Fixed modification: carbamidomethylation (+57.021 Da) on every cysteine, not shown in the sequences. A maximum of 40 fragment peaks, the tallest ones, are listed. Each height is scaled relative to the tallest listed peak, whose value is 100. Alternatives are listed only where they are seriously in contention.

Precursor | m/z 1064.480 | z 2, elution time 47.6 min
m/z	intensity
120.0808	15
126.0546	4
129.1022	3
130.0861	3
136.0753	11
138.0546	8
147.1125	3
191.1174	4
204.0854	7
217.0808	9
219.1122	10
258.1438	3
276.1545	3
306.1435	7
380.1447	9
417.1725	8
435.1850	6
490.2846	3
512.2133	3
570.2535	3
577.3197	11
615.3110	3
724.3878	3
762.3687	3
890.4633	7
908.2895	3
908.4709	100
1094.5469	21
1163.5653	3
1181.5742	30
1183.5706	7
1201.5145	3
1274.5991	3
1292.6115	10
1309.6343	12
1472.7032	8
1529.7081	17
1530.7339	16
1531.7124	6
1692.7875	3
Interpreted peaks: 147.1125 (y1); 276.1545 (y2); 490.2846 (y4); 577.3197 (y5); 724.3878 (y6); 908.4709 (y8); 1094.5469 (y9); 1181.5742 (y10); 1309.6343 (y11); 1472.7032 (y12); 1529.7081 (y13); 1692.7875 (y14); 219.1122 (b2); 306.1435 (b3); 435.1850 (b4); 129.1022 (y1-H2O); 130.0861 (y1-NH3); 258.1438 (y2-H2O); 890.4633 (y8-H2O); 1163.5653 (y10-H2O); 1292.6115 (y11-NH3); 417.1725 (b4-H2O); 191.1174 (a2); 217.0808 (int(SE)); 380.1447 (int(SEY)); 512.2133 (int(YGYQ)); 120.0808 (immonium F); 136.0753 (immonium Y)
Top hit: FASEYGYQSWPSFSTLEK via the M+1 peak (prob. 0.90)
Formula: C100H135N21O31
Intensity explained: 83%
Bond coverage: 14 of 17
Source protein: Beta-mannosidase (MANBA, O00462)

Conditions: The material is from Homo sapiens. The digesting enzyme was trypsin. Peptide fragmentation: HCD.